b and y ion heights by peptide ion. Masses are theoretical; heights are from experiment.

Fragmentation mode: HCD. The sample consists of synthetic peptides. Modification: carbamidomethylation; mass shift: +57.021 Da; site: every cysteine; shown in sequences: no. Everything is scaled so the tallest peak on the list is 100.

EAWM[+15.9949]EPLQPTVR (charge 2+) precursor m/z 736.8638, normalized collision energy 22
1298.609;2 = b11
1086.561;16 = y9
1001.440;26 = b8
939.526;33 = y8
873.381;5 = b7
810.483;96 = y7
760.297;1 = b6
713.430;3 = y6
672.342;3 = y11²⁺
663.244;24 = b5
636.824;48 = y10²⁺
600.346;13 = y5
543.784;11 = y9²⁺
534.202;13 = b4
472.288;100 = y4
405.745;2 = y7²⁺
387.166;10 = b3
375.235;2 = y3
274.187;1 = y2
201.087;1 = b2
175.119;7 = y1

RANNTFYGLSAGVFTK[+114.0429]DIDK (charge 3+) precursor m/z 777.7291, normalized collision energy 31
1464.769;4 = y13
1407.748;2 = y12
1351.675;9 = b13
1294.664;25 = y11
1252.607;27 = b12
1207.632;21 = y10
1195.585;10 = b11
1136.595;57 = y9
1124.548;15 = b10
1079.573;17 = y8
1037.516;32 = b9
1035.524;2 = b18²⁺
980.505;88 = y7
924.432;100 = b8
867.411;32 = b7
833.436;48 = y6
814.420;3 = y14²⁺
732.888;3 = y13²⁺
732.389;23 = y5
704.347;60 = b6
676.341;6 = b13²⁺
647.836;7 = y11²⁺
626.807;14 = b12²⁺
604.320;7 = y10²⁺
598.296;2 = b11²⁺
568.801;7 = y9²⁺
562.778;15 = b10²⁺
557.279;17 = b5
540.290;5 = y8²⁺
519.262;13 = b9²⁺
490.756;19 = y7²⁺
490.251;14 = y4
462.720;19 = b8²⁺
456.231;4 = b4
434.209;9 = b7²⁺
417.222;3 = y6²⁺
375.224;6 = y3
352.677;5 = b6²⁺
279.143;5 = b5²⁺
262.140;10 = y2
147.113;8 = y1

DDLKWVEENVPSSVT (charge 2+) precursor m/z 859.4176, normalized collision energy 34
1228.584;18 = b10
1129.516;15 = b9
1015.473;6 = b8
886.430;15 = b7
757.388;28 = b6
706.838;3 = b12²⁺
658.320;20 = b5
614.796;3 = b10²⁺
589.319;8 = y6
565.262;4 = b9²⁺
490.251;100 = y5
472.240;20 = b4
393.198;3 = y4
344.145;9 = b3
306.166;3 = y3
231.061;6 = b2
219.134;11 = y2
120.066;6 = y1

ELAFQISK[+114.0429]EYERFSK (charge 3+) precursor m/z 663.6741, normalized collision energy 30
1400.717;5 = y10
1287.633;12 = y9
1200.601;4 = y8
958.463;13 = y7
930.486;4 = y14²⁺
873.944;100 = y13²⁺
838.426;73 = y12²⁺
829.420;15 = y6
764.891;74 = y11²⁺
700.862;85 = y10²⁺
666.357;5 = y5
644.320;65 = y9²⁺
600.804;9 = y8²⁺
537.314;8 = y4
479.735;1 = y7²⁺
381.213;3 = y3
314.171;8 = b3
269.161;1 = y4²⁺
243.134;19 = b2
234.145;5 = y2
147.113;5 = y1

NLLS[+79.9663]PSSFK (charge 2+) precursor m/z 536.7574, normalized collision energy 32
958.465;3 = y8
845.380;33 = y7
732.296;38 = y6
565.298;100 = y5
479.736;7 = y8²⁺
468.245;12 = y4
423.194;5 = y7²⁺
381.213;20 = y3
341.218;22 = b3
294.181;13 = y2
228.134;71 = b2
147.113;25 = y1

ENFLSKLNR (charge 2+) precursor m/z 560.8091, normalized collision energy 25
877.525;22 = y7
730.457;56 = y6
617.373;100 = y5
530.341;22 = y4
496.288;44 = y8²⁺
439.266;56 = y7²⁺
402.246;33 = y3
391.161;44 = b3
289.162;11 = y2
244.093;44 = b2

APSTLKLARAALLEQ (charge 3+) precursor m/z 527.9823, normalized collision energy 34
1306.821;1 = b13
1193.736;6 = b12
1080.652;4 = b11
718.435;14 = b14²⁺
711.440;2 = b7
653.914;20 = b13²⁺
597.372;48 = b12²⁺
540.830;31 = b11²⁺
505.311;11 = b10²⁺
470.261;4 = b5
469.793;5 = b9²⁺
357.177;6 = b4
276.119;5 = y2
256.129;6 = b3
169.097;15 = b2
147.076;100 = y1